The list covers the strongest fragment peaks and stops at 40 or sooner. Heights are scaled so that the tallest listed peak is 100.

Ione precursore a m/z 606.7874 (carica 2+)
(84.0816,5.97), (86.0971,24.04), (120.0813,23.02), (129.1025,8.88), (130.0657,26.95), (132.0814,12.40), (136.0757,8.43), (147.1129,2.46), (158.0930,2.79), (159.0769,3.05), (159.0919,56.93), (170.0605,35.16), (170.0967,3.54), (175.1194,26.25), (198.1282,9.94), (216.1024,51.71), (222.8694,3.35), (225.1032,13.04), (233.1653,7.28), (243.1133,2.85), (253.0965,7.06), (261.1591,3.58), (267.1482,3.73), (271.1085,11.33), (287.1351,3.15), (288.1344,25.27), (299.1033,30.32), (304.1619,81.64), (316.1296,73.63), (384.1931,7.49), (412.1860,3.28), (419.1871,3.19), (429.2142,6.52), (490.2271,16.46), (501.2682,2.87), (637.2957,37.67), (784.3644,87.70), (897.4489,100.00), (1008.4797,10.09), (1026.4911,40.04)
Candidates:
- WEIFFADER, probability 99%
PTMs: none | Chemical formula: C58H77N13O16 | Calculated monoisotopic mass: 1211.5611 Da | Precursor error: -0.7 ppm | Explained intensity: 71% | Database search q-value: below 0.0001 | Protein: 6-phosphogluconolactonase (BJF96_g4411, A0A2J8CYH1) | Protein positions: 71-79 | Protein's organism: Verticillium dahliae | Neutral mass: 1211.560 Da
Fragment assignments:
86.0971	L/I immonium
120.0813	F immonium
158.0930	y1-NH3
159.0919	W immonium
175.1194	y1
233.1653	internal-IF-CO
261.1591	internal-IF
287.1351	y2-NH3
288.1344	a2
304.1619	y2
316.1296	b2
419.1871	y3
429.2142	b3
490.2271	y4
637.2957	y5
784.3644	y6
897.4489	y7
1008.4797	y8-H2O
1026.4911	y8

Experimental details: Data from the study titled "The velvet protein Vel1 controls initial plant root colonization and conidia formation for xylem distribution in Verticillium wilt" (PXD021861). The analysed material came from Verticillium dahliae JR2. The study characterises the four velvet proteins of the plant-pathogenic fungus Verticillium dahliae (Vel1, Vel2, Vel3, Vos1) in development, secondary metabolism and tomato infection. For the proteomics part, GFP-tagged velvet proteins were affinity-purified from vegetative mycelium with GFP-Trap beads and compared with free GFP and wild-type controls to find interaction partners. Recorded for this sample: strain: JR2; material: mycelium; medium: potato dextrose medium; time: 72 h growth; extract: GFP-Trap affinity pull-down. Digest: trypsin. Tandem mass spectra were obtained on Q Exactive HF. Charge deconvolution was applied to those fragments whose charge was readable.